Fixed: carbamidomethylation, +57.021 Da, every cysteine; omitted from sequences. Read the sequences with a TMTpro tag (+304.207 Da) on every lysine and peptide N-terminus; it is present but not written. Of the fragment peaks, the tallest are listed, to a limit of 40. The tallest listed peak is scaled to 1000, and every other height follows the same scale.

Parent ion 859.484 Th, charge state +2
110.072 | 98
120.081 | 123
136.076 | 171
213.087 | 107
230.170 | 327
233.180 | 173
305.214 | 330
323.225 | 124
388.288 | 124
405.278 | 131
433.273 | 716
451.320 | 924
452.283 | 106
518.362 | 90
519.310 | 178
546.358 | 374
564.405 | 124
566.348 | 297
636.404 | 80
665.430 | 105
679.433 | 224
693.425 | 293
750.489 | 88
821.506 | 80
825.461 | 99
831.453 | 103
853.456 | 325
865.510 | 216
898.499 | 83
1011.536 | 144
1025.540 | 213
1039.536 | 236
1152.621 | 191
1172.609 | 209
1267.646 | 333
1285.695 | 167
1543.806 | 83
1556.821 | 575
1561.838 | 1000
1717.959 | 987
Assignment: QLFCWLDK [confident, 99%]
Modifications: only the fixed ones; Molecular formula: C68[13C]14H126N14[15N]4O19S; Explained intensity: 65%; Bonds covered: 7 of 7; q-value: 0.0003; Protein: Phosphatidylinositol transfer protein beta isoform-like (LOC103049866, A0A9F2QVV2); Location: 227-234; Order not shown by the fragments: none
What each peak is:
451.320: y1
566.348: y2
679.433: y3
865.510: y4
1025.540: y5
1172.609: y6
1285.695: y7
433.273: b1
546.358: b2
693.425: b3
853.456: b4
1039.536: b5
1152.621: b6
1267.646: b7
405.278: a1
518.362: a2
665.430: a3
825.461: a4
1011.536: a5
1717.959: p
120.081: imm. F
305.214: intact tag

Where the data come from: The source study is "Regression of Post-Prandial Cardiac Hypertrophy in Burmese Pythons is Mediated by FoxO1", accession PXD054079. The sample derives from Python bivittatus. Conditions of this sample: material: heart ventricle tissue; mixed: pooled feeding timepoints (TMT multiplex). Peptides were produced with trypsin as the protease. Source instrument: Q Exactive HF-X. The peak lists were processed by MaxQuant, which moves fragments of known charge to their 1+ m/z.